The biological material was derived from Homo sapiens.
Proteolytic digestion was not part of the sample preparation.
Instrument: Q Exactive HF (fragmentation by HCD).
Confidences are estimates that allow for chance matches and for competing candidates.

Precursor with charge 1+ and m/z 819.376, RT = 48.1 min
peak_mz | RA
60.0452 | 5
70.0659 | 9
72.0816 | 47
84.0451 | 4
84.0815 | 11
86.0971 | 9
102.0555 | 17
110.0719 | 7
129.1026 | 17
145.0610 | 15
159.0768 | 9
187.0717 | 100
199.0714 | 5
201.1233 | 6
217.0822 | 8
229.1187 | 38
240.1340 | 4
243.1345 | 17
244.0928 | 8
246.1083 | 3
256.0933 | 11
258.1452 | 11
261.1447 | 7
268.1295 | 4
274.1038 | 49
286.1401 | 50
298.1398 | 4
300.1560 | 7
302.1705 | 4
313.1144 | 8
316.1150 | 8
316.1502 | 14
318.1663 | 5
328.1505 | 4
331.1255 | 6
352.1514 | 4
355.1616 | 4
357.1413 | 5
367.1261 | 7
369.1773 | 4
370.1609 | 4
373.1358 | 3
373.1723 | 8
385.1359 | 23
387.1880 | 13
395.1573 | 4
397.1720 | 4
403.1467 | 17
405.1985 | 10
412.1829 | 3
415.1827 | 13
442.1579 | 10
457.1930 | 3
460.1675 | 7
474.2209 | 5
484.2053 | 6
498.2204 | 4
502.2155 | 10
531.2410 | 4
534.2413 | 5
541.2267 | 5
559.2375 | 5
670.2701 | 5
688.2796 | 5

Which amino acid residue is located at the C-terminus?
Leucine or isoleucine (L/I)

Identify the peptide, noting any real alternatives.
GEVESGEL (almost certain, 99%)

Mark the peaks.
261.1447 is y(2); 318.1663 is y(3); 405.1985 is y(4); 534.2413 is y(5); 187.0717 is b(2); 286.1401 is b(3); 415.1827 is b(4); 502.2155 is b(5); 559.2375 is b(6); 688.2796 is b(7); 243.1345 is y(2)-H2O; 300.1560 is y(3)-H2O; 387.1880 is y(4)-H2O; 397.1720 is b(4)-H2O; 484.2053 is b(5)-H2O; 541.2267 is b(6)-H2O; 670.2701 is b(7)-H2O; 159.0768 is a(2); 258.1452 is a(3); 474.2209 is a(5); 531.2410 is a(6); 145.0610 is int. SG; 199.0714 is int. ES-H2O; 201.1233 is int. EV-CO; 217.0822 is int. ES; 229.1187 is int. EV; 256.0933 is int. ESG-H2O; 274.1038 is int. ESG; 298.1398 is int. VES-H2O; 316.1502 is int. VES; 373.1723 is int. VESG; 403.1467 is int. ESGE; 60.0452 is imm(S); 72.0816 is imm(V); 84.0451 is imm(E-H2O); 86.0971 is imm(L/I); 102.0555 is imm(E)